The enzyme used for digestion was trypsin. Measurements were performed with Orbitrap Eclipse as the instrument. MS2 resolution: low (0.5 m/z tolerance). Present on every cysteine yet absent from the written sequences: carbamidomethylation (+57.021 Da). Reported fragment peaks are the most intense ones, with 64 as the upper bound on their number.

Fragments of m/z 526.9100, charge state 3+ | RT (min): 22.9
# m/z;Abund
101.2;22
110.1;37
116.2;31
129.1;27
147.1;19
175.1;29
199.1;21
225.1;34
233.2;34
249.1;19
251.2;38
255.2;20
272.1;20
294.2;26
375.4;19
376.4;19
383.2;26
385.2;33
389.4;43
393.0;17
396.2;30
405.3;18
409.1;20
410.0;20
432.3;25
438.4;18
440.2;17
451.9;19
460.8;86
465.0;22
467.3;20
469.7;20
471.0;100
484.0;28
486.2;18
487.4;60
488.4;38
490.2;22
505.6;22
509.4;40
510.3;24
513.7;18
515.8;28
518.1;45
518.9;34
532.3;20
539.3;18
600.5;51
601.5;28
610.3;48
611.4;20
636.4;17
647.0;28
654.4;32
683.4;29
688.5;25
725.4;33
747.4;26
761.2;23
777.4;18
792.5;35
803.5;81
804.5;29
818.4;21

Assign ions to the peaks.
175.1  y1
272.1  y2
487.4  y4
600.5  y5
747.4  y6
818.4  y7
225.1  b2
385.2  b3
532.3  b4
490.2  b8 2+
654.4  b11 2+
255.2  y2-NH3
110.1  imm. H

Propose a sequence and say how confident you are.
SHCFTQAM[Oxidation]LSQPR
Confidence in the match: 99%
Not ruled out: none found

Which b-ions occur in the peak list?
b2, b3, b4, b8 and b11.